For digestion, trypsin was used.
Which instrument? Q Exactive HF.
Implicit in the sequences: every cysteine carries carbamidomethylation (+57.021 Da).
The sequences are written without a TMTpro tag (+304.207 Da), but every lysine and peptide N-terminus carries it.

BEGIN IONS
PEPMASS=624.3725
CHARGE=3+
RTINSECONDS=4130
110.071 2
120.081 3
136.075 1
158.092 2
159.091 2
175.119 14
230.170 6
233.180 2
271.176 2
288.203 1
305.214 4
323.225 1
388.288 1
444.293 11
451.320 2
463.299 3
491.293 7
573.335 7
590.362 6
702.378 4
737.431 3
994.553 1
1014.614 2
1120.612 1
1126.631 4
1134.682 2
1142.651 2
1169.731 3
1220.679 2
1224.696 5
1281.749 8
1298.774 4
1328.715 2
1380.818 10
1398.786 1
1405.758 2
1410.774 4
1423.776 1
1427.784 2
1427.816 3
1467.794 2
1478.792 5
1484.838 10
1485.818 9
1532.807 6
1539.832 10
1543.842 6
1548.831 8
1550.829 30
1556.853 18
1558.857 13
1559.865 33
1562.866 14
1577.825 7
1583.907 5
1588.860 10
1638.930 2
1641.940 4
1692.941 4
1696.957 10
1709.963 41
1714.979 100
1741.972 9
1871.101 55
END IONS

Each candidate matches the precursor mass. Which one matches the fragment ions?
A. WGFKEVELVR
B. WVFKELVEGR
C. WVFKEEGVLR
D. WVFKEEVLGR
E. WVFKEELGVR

Pick C, WVFKEEGVLR. The b and y ions that match come to 4 for A, 11 for B, 16 for C, 13 for D and 13 for E.

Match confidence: firm
Interpreted peaks: 1871.101 precursor | 175.119 y1 | 444.293 y4 | 1484.838 b7 | 1380.818 y9 | 1281.749 y8 | 573.335 y5 | 491.293 b1 | 590.362 b2 | 1583.907 b8 | 305.214 cleaved tag | 1298.774 b5 | 702.378 y6 | 1427.816 b6 | 463.299 a1 | 120.081 immonium F | 1169.731 b4 | 737.431 b3 | 271.176 y2-17 | 158.092 y1-17 | 1134.682 y7 | 159.091 immonium W | 288.203 y2